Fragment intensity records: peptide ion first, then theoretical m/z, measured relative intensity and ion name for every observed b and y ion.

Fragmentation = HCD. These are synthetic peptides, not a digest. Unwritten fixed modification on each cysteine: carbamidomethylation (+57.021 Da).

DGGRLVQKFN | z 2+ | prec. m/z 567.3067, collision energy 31
[133.061, 110] [y1] [173.056, 20] [b2] [280.129, 340] [y2] [299.669, 20] [b6++] [363.698, 30] [b7++] [386.178, 50] [b4] [408.224, 130] [y3] [427.746, 80] [b8++]
[452.772, 10] [y7++] [499.262, 60] [b5] [501.280, 1000] [b9++] [509.793, 360] [y9++] [536.283, 70] [y4] [598.331, 310] [b6] [726.389, 580] [b7] [854.484, 490] [b8]
[1001.553, 30] [b9]

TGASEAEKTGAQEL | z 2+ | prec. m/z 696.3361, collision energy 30
[132.102, 180] [y1] [159.076, 1000] [b2] [230.114, 690] [b3] [261.145, 150] [y2] [317.146, 240] [b4] [389.203, 80] [y3] [446.188, 200] [b5] [460.240, 20] [y4]
[502.238, 40] [b11++] [517.225, 120] [b6] [566.267, 110] [b12++] [581.783, 10] [y11++] [617.302, 30] [y12++] [618.309, 110] [y6] [630.789, 140] [b13++] [646.268, 120] [b7]
[746.404, 250] [y7] [774.363, 100] [b8] [875.447, 330] [y8] [932.432, 50] [b10] [946.484, 440] [y9] [1003.469, 150] [b11] [1075.527, 170] [y10] [1131.528, 160] [b12]
[1162.559, 270] [y11] [1233.596, 40] [y12] [1260.570, 30] [b13] [1290.617, 20] [y13]

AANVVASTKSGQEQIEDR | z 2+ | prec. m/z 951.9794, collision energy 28
[175.119, 375] [y1] [257.124, 448] [b3] [290.146, 229] [y2] [356.193, 760] [b4] [419.188, 198] [y3] [455.261, 427] [b5] [526.298, 271] [b6] [532.273, 94] [y4]
[613.330, 115] [b7] [645.818, 21] [y11++] [660.331, 198] [y5] [689.334, 104] [y12++] [714.378, 62] [b8] [724.852, 448] [y13++] [774.387, 406] [y14++] [789.374, 135] [y6]
[823.921, 135] [y15++] [842.473, 62] [b9] [880.942, 292] [y16++] [916.461, 73] [y17++] [917.432, 94] [y7] [929.505, 250] [b10] [974.454, 396] [y8] [986.527, 21] [b11]
[1061.486, 1000] [y9] [1114.585, 31] [b12] [1189.581, 385] [y10] [1243.628, 104] [b13] [1290.628, 292] [y11] [1377.661, 562] [y12] [1448.698, 615] [y13] [1484.770, 31] [b15]
[1547.766, 240] [y14] [1613.813, 31] [b16] [1728.840, 73] [b17]

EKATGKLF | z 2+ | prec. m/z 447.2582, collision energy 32
[166.086, 1000] [y1] [258.145, 61] [b2] [279.170, 366] [y2] [329.182, 329] [b3] [364.719, 110] [b7++] [382.737, 244] [y7++] [407.265, 171] [y3] [464.287, 317] [y4]
[565.334, 390] [y5] [615.346, 207] [b6] [636.372, 744] [y6] [728.430, 159] [b7]